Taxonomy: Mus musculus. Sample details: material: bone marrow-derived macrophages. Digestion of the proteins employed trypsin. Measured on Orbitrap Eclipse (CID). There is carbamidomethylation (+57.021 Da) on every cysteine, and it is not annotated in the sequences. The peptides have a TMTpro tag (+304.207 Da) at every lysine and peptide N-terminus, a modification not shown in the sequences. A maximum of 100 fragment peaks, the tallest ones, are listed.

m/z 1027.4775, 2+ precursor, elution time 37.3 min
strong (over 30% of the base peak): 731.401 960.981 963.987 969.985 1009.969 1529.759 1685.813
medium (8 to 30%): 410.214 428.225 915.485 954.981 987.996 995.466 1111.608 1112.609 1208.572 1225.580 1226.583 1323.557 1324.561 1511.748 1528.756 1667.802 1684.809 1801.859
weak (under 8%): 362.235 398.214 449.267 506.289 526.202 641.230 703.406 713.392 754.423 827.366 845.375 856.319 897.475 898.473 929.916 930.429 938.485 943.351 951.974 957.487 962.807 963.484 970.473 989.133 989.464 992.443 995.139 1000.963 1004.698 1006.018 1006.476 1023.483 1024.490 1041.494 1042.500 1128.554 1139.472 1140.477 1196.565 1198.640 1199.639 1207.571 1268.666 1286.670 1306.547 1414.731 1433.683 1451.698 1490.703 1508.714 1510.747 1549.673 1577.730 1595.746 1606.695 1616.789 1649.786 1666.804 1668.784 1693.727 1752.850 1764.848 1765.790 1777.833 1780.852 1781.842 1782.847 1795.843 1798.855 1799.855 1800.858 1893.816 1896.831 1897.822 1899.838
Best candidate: GSGPQPSPVSSQDSS[Phospho]PR, 90% or GSGPQPSPVSSQDS[Phospho]SPR, 5%
These differ only in where the modification sits.
Mods: phosphorylation on S15; Elemental formula: C75[13C]7H134N23[15N]2O34P; Theoretical neutral mass: 2052.9438 Da; Explained intensity: 19%; Cleavages seen: 9 of 16; Organism: Mus musculus; Neutral mass: 2052.940 Da; Order not fixed by the main ion series: P4-Q5, P6-S7, P8-V9, S11-Q12, S14-R17
Identified fragments (top candidate):
| m/z | ion |
|---|---|
| 362.235 | b1 |
| 428.225 | y4-H3PO4 |
| 449.267 | b2 |
| 506.289 | b3 |
| 526.202 | y4 |
| 641.230 | y5 |
| 703.406 | a5 |
| 713.392 | b5-H2O |
| 731.401 | b5 |
| 845.375 | y8-H3PO4 |
| 856.319 | y7 |
| 897.475 | b7-H2O |
| 915.485 | b7 |
| 943.351 | y8 |
| 1041.494 | y10-H3PO4 |
| 1111.608 | b9 |
| 1139.472 | y10 |
| 1140.477 | y10 M+1 |
| 1198.640 | b10 |
| 1225.580 | y12-H3PO4 |
| 1323.557 | y12 |
| 1510.747 | b13-H2O |
| 1528.756 | b13 |
| 1684.809 | b15-H3PO4 |